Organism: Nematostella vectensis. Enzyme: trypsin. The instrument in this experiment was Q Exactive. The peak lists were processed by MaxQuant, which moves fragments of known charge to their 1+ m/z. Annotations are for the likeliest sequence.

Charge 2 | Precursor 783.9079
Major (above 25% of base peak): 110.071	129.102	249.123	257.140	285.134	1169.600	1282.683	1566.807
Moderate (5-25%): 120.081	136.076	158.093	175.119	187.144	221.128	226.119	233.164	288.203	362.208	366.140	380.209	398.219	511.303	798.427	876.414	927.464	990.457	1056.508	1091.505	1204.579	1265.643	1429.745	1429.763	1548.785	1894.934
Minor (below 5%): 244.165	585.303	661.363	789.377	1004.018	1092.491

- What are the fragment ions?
  - 175.119: y(1)
- 288.203: y(2)
- 661.363: y(5)
- 798.427: y(6)
- 927.464: y(7)
- 1056.508: y(8)
- 1169.600: y(9)
- 585.303: y(9)++
- 1282.683: y(10)
- 1429.745: y(11)
- 285.134: b(2)
- 398.219: b(3)
- 511.303: b(4)
- 158.093: y(1)-NH3
- 1265.643: y(10)-NH3
- 380.209: b(3)-H2O
- 257.140: a(2)
- 1566.807: parent
- 110.071: Imm-H
- 120.081: Imm-F

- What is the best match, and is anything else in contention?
  HFILEEHMLEIR [confident, 99%]